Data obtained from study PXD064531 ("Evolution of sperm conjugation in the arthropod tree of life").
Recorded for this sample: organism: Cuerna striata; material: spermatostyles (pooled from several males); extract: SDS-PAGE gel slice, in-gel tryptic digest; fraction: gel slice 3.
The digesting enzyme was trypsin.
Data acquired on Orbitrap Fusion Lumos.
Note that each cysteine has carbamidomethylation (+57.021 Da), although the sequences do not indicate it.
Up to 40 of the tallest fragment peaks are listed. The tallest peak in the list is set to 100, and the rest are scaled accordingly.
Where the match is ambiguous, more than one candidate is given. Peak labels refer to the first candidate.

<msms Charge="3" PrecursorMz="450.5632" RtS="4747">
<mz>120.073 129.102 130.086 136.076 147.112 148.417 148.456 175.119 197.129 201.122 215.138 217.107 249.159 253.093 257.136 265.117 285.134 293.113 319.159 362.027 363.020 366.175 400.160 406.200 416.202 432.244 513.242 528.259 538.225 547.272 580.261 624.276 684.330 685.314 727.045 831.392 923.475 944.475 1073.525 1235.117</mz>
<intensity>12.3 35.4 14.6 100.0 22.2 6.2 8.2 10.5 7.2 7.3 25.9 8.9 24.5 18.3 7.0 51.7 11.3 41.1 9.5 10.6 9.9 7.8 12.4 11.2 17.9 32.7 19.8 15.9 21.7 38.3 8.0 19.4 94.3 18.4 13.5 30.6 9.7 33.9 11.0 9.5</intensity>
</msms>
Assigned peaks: 147.112: y1 +K, 319.159: y3 +GD, 432.244: y4 +L, 547.272: y5 +D, 684.330: y6 +H, 831.392: y7 +F, 416.202: y7^2, 944.475: y8 +L, 1073.525: y9 +E, 406.200: b3 +IYE, 129.102: y1-H2O, 130.086: y1-NH3, 528.259: y9-H2O^2, 249.159: a2, 253.093: internal-HD, 265.117: internal-YE-CO, 285.134: internal-FH, 293.113: internal-YE, 366.175: internal-HDL, 400.160: internal-FHD, 513.242: internal-LFHD, 136.076: Y immonium
Likeliest peptide: IYELFHDLGDK (confidence 99%)
Mods: none
Calculated monoisotopic mass: 1348.6663 Da
Precursor mass error: +1.1 ppm
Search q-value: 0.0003